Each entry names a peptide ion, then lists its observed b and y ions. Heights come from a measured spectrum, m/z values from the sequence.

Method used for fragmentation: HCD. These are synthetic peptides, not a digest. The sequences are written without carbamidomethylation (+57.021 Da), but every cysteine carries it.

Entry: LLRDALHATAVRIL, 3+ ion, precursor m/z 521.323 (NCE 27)
132.102 5 y1
372.242 1 y7^2
401.287 3 y3
410.245 100 b7^2
440.772 26 y8^2
445.764 61 b8^2
496.288 21 b9^2
497.314 3 y9^2
498.303 8 b4
500.355 11 y4
531.806 8 b10^2
532.832 9 y10^2
569.341 4 b5
571.393 21 y5
590.346 1 y11^2
668.396 1 y12^2
672.440 61 y6
682.425 51 b6
724.938 1 y13^2
743.477 55 y7
819.484 4 b7
880.536 1 y8

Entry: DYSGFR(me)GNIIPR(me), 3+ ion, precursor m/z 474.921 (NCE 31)
189.135 6 y1
200.139 1 y3^2
279.098 4 b2
286.187 6 y2
399.271 1 y3
500.806 4 y8^2
512.355 1 y4
529.317 24 y9^2
572.833 100 y10^2
654.365 1 y11^2
683.420 3 y6

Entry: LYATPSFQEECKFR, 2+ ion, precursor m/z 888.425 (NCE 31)
175.119 5 y1
277.155 39 b2
322.187 4 y2
348.192 26 b3
449.239 10 b4
450.282 1 y3
572.266 6 y8^2
610.313 5 y4
615.782 6 y9^2
664.309 81 y10^2
714.832 24 y11^2
739.356 7 y5
750.351 12 y12^2
831.883 5 y13^2
868.398 10 y6
996.457 12 y7
1143.525 9 y8
1230.557 12 y9
1327.610 100 y10
1428.658 9 y11
1499.695 14 y12

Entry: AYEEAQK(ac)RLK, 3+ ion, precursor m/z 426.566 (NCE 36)
147.113 88 y1
235.108 51 b2
260.197 15 y2
357.735 6 y5^2
393.253 45 y6^2
416.298 43 y3
457.775 19 y7^2
522.296 20 y8^2
586.404 84 y4
714.462 55 y5
785.499 100 y6
914.542 43 y7
1043.584 8 y8

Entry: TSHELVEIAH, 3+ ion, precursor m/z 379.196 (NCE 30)
156.077 100 y1
227.114 55 y2
326.146 13 b3
340.198 18 y3
455.188 51 b4
469.241 34 y4
517.767 4 y9^2
568.273 36 b5
667.341 5 b6

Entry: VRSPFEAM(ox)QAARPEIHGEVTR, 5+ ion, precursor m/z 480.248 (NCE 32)
172.108 4 b3^2
175.119 12 y1
220.634 7 b4^2
256.177 14 b2
276.167 3 y2
294.169 3 b5^2
343.209 58 b3
349.683 46 y6^2
358.690 5 b6^2
375.235 11 y3
406.225 26 y7^2
422.230 7 y11^3
440.262 7 b4
445.909 12 y12^3
454.231 3 b12^3
488.595 20 y13^3
504.278 7 y4
519.272 12 y9^2
537.607 34 y14^3
561.299 100 y5
587.330 62 b5
597.323 11 y10^2
604.300 7 y16^3
632.841 35 y11^2
653.323 5 y17^3
668.360 68 y12^2
698.358 18 y6
716.373 30 b6
732.389 70 y13^2
787.410 8 b7
805.907 6 y14^2
811.442 4 y7
1037.537 8 y9

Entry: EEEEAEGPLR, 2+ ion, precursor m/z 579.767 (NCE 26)
175.119 9 y1
259.092 40 b2
288.203 2 y2
321.682 2 y6^2
385.256 17 y3
388.135 7 b3
442.277 100 y4
450.725 4 y8^2
515.246 1 y9^2
517.178 3 b4
571.320 66 y5
588.215 3 b5
642.357 74 y6
717.257 2 b6
771.400 39 y7
900.442 45 y8
1029.485 2 y9

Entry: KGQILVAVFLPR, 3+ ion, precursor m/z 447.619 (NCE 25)
175.119 3 y1
266.666 6 y4^2
270.679 5 b5^2
272.172 16 y2
316.200 5 y5^2
320.213 6 b6^2
355.732 6 b7^2
385.256 21 y3
427.266 15 b4
532.324 100 y4
540.350 28 b5
631.393 24 y5
639.419 30 b6
702.430 28 y6
710.456 43 b7
801.498 6 y7
809.524 11 b8
956.593 4 b9

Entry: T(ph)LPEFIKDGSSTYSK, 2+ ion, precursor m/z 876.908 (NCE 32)
147.113 8 y1
234.145 14 y2
397.208 6 y3
486.735 3 y9^2
498.256 4 y4
585.288 3 y5
616.812 7 y11^2
672.320 5 y6
681.333 4 y12^2
729.341 16 y7
729.859 100 y13^2
786.401 16 y14^2
844.368 20 y8
972.463 25 y9
1085.547 14 y10
1232.616 17 y11
1361.658 15 y12
1458.711 23 y13
1571.795 2 y14